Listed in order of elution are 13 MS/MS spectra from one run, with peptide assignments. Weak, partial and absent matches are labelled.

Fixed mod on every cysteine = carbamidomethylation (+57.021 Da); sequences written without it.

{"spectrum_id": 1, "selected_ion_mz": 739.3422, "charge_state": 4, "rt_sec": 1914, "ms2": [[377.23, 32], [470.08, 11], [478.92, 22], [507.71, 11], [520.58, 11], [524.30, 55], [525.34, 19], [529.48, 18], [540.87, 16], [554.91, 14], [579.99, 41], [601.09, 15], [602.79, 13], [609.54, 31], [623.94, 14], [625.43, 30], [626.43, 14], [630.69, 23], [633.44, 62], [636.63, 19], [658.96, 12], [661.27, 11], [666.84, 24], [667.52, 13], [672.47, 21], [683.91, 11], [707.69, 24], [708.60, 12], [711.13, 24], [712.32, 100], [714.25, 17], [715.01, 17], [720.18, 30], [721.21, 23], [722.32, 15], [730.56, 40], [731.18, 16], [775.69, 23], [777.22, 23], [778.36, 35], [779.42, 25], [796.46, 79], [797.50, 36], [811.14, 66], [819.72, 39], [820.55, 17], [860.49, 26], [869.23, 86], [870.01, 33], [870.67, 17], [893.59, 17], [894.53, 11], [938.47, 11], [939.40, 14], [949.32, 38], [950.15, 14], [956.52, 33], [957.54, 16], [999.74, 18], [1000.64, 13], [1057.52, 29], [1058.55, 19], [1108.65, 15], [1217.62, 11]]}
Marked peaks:
377.23,y3 +TTR
524.30,y4 +F
625.43,y5 +T
796.46,y7 +GN
956.52,y8 +C
478.92,y8++
1057.52,y9 +T
529.48,y9++
1217.62,y10 +C
609.54,y10++
658.96,y11++ +V
819.72,b14++
869.23,b15++ +V
579.99,b15+++
949.32,b16++ +C
999.74,b17++ +T
720.18,b18+++ +C
938.47,y8-H2O
939.40,y8-NH3
525.34,y4 13C
626.43,y5 13C
797.50,y7 13C
957.54,y8 13C
1058.55,y9 13C
Peptide candidates:
1. MKQGIHPDYHETTVVCTCGNTFTTR as its M+1 isotope, 80%
2. MKQ[+0.9840]GIHPDYHETTVVCTCGNTFTTR, 10%
Deamidation and a 13C precursor both add about 1 Da.

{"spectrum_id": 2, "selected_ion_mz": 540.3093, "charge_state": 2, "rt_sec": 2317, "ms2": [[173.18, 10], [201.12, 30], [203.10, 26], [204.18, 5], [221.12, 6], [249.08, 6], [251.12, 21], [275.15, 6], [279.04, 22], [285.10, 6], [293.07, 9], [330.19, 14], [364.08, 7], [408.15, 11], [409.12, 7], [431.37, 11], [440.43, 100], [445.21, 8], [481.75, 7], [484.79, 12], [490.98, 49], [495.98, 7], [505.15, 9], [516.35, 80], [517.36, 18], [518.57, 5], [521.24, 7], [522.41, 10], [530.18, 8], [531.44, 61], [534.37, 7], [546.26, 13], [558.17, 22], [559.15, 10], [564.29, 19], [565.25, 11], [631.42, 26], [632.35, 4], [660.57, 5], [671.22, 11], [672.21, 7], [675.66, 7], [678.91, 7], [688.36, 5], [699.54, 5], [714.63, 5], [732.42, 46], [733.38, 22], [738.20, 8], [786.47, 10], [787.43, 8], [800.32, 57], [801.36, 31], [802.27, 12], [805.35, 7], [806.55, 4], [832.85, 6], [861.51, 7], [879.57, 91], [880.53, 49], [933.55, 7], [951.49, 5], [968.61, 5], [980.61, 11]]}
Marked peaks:
275.15,y2 +KK
445.21,y4 +GL
516.35,y5 +A
631.42,y6 +D
732.42,y7 +T
879.57,y8 +F
440.43,y8++
980.61,y9 +T
490.98,y9++
201.12,b2 +VT
564.29,b5 +FTD
805.35,b8 +AGL
933.55,b9 +K
861.51,y8-H2O
330.19,b3-H2O
546.26,b5-H2O
173.18,a2
431.37,y8-H2O++ or b4-H2O
531.44,parent-H2O++
517.36,y5 13C
632.35,y6 13C
733.38,y7 13C
880.53,y8 13C
Peptide candidates:
1. VTFTDAGLKK, 99%
Error: +1.7 ppm; Peptide ends: one end was not made by the enzyme

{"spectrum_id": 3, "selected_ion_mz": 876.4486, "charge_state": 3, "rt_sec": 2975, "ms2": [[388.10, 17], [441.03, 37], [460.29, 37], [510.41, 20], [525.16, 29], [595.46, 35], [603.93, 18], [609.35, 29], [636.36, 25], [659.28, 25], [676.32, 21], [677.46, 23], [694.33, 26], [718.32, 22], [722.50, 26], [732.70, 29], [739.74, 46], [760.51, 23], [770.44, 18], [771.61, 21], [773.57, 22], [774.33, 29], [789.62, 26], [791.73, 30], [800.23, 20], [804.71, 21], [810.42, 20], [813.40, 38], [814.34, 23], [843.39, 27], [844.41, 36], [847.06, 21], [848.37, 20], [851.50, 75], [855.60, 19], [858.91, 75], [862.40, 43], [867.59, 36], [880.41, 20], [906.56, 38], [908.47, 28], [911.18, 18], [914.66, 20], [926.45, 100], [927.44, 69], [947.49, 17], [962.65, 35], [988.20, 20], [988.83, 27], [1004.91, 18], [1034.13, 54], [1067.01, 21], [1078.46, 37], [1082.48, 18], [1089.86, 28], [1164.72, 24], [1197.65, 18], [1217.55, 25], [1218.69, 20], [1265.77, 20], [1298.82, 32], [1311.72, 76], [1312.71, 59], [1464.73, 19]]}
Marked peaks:
460.29,y4
813.40,y7 +HTD
914.66,y8 +T
1164.72,y10 +SY
1311.72,y11 +F
774.33,y13++ +HV
851.50,y15++ +PG
1265.77,y23++
844.41,y23+++
926.45,b9
609.35,b12++ +PGH
732.70,b14++ +VF
848.37,b16-H2O++
676.32,y6 or b7
1217.55,b12 or y22++
814.34,y7 13C
927.44,b9 13C
1312.71,y11 13C
Peptide candidates:
1. PPTVSGHLHPGHVFSYTHTDTIAR, 90%
Error: +7.6 ppm; Peptide ends: one end was not made by the enzyme

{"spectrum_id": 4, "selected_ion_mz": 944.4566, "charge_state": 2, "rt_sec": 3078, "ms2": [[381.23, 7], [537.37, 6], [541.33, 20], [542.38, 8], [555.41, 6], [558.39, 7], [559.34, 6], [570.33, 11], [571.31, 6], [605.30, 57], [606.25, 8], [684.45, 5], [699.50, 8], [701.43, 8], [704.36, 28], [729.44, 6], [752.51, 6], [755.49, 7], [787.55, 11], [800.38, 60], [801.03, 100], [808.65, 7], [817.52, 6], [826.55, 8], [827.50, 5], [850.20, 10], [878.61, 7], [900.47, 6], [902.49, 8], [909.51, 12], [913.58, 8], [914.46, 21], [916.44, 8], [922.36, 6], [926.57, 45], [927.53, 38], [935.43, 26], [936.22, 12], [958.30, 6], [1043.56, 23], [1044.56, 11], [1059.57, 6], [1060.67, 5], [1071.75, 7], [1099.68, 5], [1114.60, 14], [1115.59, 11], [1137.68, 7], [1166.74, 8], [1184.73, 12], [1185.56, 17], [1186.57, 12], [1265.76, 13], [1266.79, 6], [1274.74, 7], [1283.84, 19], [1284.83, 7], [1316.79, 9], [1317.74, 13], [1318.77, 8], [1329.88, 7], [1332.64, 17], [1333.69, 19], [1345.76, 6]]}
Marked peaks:
381.23,y3 +AYK
1043.56,y9
1114.60,y10 +A
1185.56,y11 +A
1332.64,y12 +F
800.38,y15++ +PGI
850.20,y16++ +V
555.41,b6
537.37,b6-H2O
684.45,b7-H2O
755.49,b8-H2O
826.55,b9-H2O
1044.56,y9 13C
1115.59,y10 13C
1186.57,y11 13C
Peptide candidates:
1. TSVPGIFAAGDCTTQAYK as its M+1 isotope, 90%

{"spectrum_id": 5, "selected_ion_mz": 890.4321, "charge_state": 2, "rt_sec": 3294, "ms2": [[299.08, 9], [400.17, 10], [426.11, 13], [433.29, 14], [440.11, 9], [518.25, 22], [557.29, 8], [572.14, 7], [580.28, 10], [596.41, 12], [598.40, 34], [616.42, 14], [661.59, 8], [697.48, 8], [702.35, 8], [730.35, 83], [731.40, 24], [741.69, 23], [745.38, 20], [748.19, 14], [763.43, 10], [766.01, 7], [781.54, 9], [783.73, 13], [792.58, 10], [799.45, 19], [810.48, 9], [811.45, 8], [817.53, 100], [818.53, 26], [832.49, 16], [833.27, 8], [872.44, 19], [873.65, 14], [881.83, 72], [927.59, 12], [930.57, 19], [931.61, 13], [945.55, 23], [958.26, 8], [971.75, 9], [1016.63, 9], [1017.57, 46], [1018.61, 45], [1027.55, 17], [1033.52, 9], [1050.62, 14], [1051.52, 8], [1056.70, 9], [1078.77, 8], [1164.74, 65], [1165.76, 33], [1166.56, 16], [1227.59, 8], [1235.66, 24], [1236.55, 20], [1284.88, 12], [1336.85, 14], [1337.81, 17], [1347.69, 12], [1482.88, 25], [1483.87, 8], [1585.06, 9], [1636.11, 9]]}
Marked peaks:
518.25,y4
730.35,y6 +PD
817.53,y7 +S
930.57,y8 +L
1017.57,y9 +S
1164.74,y10 +F
1235.66,y11 +A
1336.85,y12 +T
748.19,y14++ +SA
783.73,y15++ +A
616.42,b7
763.43,b8 +F
1050.62,b11 +SLS
799.45,y7-H2O
426.11,b5-H2O
598.40,b7-H2O
745.38,b8-H2O
832.49,b9-H2O
945.55,b10-H2O
881.83,parent-H2O++
731.40,y6 13C
818.53,y7 13C
931.61,y8 13C
1051.52,b11 13C
1165.76,y10 13C
1236.55,y11 13C
Peptide candidates:
1. DVASATAFSLSPDYAHK, 99%
Error: +1.2 ppm; Peptide ends: one end was not made by the enzyme

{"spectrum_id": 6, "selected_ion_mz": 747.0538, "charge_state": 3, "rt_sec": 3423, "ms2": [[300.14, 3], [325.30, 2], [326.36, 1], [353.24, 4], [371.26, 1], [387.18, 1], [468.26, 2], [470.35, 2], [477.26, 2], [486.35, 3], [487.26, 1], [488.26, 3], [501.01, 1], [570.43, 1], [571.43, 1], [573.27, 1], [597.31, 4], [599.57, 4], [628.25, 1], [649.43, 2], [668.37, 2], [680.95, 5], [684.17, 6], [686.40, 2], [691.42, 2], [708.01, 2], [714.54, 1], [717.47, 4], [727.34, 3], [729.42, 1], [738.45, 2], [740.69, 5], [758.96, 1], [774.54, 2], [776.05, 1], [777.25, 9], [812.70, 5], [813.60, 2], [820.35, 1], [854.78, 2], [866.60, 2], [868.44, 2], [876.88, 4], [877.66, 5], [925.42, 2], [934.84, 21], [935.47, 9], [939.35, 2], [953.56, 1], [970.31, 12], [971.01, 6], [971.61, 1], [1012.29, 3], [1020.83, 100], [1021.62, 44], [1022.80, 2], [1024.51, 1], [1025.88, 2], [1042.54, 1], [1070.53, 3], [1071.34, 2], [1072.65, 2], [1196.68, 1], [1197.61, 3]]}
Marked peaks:
477.26,y9++
684.17,y13++
777.25,y15++ +AD
812.70,y16++ +A
876.88,y17++ +E
934.84,y18++ +D
970.31,y19++ +A
1020.83,y20++ +T
300.14,b3 +VVT
486.35,b5 +AD
935.47,y9-H2O
353.24,b4-H2O
597.31,b6-H2O
Peptide candidates:
1. VVTADEAADAVGWSGHDVVLVK as its M+1 isotope, 99%

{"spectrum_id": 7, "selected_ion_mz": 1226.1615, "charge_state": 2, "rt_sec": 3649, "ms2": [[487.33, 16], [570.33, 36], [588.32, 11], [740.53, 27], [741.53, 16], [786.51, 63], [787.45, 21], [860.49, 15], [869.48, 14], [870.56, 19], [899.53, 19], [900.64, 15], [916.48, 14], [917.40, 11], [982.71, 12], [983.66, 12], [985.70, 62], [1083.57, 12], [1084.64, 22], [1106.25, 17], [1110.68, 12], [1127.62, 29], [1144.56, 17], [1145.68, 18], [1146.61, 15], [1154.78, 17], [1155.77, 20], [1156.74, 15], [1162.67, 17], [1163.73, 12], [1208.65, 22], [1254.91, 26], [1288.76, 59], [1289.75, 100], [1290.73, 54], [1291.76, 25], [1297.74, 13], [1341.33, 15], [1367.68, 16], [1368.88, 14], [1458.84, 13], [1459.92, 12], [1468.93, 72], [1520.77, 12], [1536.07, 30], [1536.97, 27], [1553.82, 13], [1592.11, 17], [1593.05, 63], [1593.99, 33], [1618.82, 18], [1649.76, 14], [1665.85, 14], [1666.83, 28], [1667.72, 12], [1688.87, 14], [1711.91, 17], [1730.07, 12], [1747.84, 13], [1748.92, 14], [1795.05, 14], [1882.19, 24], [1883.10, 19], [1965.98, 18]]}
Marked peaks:
570.33,y5
740.53,y7 +GL
869.48,y8 +E
982.71,y9 +I
1083.57,y10 +T
1154.78,y11 +A
1592.11,y16
1144.56,y23++
916.48,b9
1084.64,b11 +PA
1367.68,b14 +LVA
1468.93,b15 +T
985.70,a10
741.53,y7 13C
Peptide candidates:
1. YLTAGESHGPALVATIEGLPAQVR as its M+1 isotope, 75%
2. YLTAGESHGPALVATIEGLPAQ[+0.9840]VR, 10%
3. none of these, 15%
Deamidation and a 13C precursor both add about 1 Da.

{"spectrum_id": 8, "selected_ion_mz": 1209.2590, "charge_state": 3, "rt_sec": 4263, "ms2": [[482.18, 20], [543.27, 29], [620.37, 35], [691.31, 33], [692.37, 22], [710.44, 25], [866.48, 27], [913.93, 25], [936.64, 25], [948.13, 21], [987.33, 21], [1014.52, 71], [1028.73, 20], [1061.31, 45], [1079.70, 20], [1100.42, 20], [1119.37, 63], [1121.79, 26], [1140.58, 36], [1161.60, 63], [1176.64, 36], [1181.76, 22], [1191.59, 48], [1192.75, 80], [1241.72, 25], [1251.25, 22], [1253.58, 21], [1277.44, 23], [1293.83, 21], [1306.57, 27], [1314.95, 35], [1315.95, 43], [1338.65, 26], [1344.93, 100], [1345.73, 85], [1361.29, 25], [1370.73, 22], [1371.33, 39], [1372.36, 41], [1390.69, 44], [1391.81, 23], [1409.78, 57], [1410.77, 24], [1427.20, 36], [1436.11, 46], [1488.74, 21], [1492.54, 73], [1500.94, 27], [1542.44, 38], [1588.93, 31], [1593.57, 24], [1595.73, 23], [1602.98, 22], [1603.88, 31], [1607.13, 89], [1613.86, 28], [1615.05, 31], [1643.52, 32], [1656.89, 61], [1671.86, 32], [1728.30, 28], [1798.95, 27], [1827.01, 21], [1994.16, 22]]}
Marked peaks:
620.37,y5
691.31,y6 +A
1014.52,y9 +PLI
1390.69,y12 +VNY
1602.98,y14 +PD
1827.01,y16 +SH
913.93,y16++
1100.42,y20++
1192.75,y21++ +W
1314.95,y23++ +ED
1371.33,y24++ +I
1436.11,y25++ +E
1492.54,y26++ +I
1542.44,y27++ +V
1028.73,y27+++
1607.13,y28++ +E
543.27,b5
1061.31,b19++
1488.74,y13-NH3
1241.72,y22-H2O++ or b11
1391.81,y12 13C
Peptide candidates:
1. ADQVEVIEIEDWTQ[+0.9840]AASHPDVNYPLIAMEGRK, 65%
2. ADQVEVIEIEDWTQAASHPDVN[+0.9840]YPLIAMEGRK, 25%

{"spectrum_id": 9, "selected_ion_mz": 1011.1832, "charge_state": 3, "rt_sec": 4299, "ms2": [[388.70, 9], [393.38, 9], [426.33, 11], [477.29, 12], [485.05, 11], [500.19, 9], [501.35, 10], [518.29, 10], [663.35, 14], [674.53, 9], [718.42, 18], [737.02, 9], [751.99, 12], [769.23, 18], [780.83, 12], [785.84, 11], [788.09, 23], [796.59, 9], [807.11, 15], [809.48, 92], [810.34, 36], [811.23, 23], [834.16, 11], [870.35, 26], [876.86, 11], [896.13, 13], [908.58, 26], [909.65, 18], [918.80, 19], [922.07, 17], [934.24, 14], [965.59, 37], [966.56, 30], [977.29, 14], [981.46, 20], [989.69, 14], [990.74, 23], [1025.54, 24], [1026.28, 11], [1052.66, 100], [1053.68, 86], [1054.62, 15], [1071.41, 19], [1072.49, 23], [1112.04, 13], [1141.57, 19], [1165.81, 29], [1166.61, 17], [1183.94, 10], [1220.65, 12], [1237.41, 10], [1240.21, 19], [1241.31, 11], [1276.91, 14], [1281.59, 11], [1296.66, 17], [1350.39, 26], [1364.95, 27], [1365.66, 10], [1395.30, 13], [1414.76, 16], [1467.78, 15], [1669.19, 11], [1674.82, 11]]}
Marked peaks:
809.48,y6
908.58,y7 +V
965.59,y8 +G
1052.66,y9 +S
1165.81,y10 +I
1364.95,y12 +AQ
1071.41,b10
1281.59,b12 +PL
1467.78,b13 +W
934.24,b17++
990.74,b18++ +I
1112.04,b21++ +SGV
1350.39,b25++
1276.91,b24-H2O++
981.46,y17++ or b18-H2O++
810.34,y6 13C
909.65,y7 13C
1166.61,y10 13C
Peptide candidates:
1. IVGEHGDSEFPLWSIAQISGVPIHEWK, 90%
Error: +1.3 ppm; Peptide ends: one end was not made by the enzyme

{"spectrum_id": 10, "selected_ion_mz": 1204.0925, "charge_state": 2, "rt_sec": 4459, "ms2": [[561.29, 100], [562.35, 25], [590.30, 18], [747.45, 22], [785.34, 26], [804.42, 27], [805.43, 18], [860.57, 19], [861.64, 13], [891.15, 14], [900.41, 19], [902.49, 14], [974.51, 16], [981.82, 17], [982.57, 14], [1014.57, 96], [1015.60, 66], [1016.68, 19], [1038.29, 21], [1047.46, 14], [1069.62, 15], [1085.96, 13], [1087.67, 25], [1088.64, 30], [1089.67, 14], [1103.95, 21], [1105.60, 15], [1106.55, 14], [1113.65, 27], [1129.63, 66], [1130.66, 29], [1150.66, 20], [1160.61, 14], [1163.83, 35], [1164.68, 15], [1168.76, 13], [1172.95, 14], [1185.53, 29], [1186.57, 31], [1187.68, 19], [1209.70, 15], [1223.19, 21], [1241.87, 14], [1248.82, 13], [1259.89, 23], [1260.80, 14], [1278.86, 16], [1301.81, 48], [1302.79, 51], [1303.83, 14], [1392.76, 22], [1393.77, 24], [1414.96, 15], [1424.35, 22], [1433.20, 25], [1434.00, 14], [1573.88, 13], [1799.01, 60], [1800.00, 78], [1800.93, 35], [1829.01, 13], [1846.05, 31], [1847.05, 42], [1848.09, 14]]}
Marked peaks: -
Peptide candidates: unknown

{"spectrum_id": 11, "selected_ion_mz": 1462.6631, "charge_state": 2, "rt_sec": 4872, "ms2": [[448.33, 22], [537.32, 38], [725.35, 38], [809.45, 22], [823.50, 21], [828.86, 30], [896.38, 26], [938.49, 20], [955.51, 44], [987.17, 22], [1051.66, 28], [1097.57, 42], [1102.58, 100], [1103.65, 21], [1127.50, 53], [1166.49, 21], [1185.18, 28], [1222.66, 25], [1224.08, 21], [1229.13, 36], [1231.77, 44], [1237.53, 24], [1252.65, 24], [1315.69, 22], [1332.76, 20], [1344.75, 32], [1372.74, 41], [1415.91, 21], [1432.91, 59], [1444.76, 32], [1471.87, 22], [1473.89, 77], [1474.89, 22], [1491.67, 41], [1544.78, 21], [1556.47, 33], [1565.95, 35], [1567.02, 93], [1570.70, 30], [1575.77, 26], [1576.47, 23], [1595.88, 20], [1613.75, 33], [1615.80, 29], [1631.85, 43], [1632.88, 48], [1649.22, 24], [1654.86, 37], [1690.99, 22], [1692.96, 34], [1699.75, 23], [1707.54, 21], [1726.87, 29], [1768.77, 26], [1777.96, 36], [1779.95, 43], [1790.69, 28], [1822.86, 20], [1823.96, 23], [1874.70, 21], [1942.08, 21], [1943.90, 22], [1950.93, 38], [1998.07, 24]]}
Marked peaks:
537.32,y4
725.35,y6 +GM
955.51,y8 +TE
1102.58,y9 +F
1231.77,y10 +E
1344.75,y11 +L
1473.89,y12 +E
1631.85,y14 +GT
1692.96,b16
938.49,y8-NH3
1127.50,b11-H2O
1332.76,b13-NH3
1950.93,b18-H2O
1103.65,y9 13C
1474.89,y12 13C
1632.88,y14 13C
Peptide candidates:
1. DGVITVDESQTFGTELEFTEGMQFDK as its M+1 isotope, 85%
2. none of these, 15%

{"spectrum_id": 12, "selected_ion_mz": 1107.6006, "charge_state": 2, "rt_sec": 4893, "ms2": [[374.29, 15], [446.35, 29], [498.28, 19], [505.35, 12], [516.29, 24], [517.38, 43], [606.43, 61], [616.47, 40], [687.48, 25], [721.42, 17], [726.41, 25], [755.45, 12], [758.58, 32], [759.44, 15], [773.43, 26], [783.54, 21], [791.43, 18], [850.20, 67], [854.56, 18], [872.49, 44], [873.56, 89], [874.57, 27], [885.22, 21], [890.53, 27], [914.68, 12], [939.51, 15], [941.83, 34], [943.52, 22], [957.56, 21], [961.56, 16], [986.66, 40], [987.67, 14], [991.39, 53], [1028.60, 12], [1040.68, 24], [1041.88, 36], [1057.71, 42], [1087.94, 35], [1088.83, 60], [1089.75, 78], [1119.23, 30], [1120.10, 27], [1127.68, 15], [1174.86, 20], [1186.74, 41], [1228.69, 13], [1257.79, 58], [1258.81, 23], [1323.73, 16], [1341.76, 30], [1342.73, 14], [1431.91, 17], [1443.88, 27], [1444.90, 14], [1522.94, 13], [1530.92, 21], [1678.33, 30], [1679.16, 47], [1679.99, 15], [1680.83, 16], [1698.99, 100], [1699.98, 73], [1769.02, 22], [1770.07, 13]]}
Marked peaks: -
Peptide candidates: unidentified

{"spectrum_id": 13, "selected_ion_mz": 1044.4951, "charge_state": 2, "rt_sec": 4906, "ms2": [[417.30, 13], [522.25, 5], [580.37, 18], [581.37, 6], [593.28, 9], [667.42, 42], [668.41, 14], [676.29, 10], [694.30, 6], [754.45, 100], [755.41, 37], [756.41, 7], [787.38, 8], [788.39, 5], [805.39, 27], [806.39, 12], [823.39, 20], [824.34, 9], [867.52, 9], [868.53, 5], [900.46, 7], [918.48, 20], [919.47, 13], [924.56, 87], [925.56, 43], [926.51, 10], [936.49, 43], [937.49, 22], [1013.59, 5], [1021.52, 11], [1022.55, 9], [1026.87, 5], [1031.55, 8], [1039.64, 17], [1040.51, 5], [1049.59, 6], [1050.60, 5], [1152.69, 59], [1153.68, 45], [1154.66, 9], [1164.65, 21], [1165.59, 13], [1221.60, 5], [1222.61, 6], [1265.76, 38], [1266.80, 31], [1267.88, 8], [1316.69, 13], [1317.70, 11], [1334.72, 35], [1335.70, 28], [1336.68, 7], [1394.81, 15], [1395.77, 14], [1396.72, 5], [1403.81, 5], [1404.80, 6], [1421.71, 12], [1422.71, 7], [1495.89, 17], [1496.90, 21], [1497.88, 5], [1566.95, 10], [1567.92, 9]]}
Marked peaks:
417.30,y3 +LER
580.37,y4 +Y
667.42,y5 +S
754.45,y6 +S
867.52,y7 +L
924.56,y8 +G
1039.64,y9 +D
1152.69,y10 +I
1265.76,y11 +I
1394.81,y12 +E
1495.89,y13 +T
1566.95,y14 +A
522.25,b5
593.28,b6 +A
694.30,b7 +T
823.39,b8 +E
936.49,b9 +I
1049.59,b10 +I
1164.65,b11 +D
1221.60,b12 +G
1334.72,b13 +L
1421.71,b14 +S
676.29,b7-H2O
805.39,b8-H2O
918.48,b9-H2O
1031.55,b10-H2O
1316.69,b13-H2O
1403.81,b14-H2O
1404.80,b14-NH3
1021.52,a10 or y9-H2O
581.37,y4 13C
668.41,y5 13C
755.41,y6 13C
824.34,b8 13C
868.53,y7 13C
925.56,y8 13C
937.49,b9 13C
1040.51,y9 13C
1153.68,y10 13C
1165.59,b11 13C
1266.80,y11 13C
1335.70,b13 13C
1395.77,y12 13C
1422.71,b14 13C
1567.92,y14 13C
Peptide candidates:
1. N[+0.9840]GADYATEIIDGLSSYLER, 98%
Error: +2.9 ppm

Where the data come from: This one is from Cutibacterium granulosum DSM 20700. Protein digestion was performed with trypsin. These are CID spectra acquired on Orbitrap Fusion Lumos. Expect fragment mass errors of up to 0.5 m/z.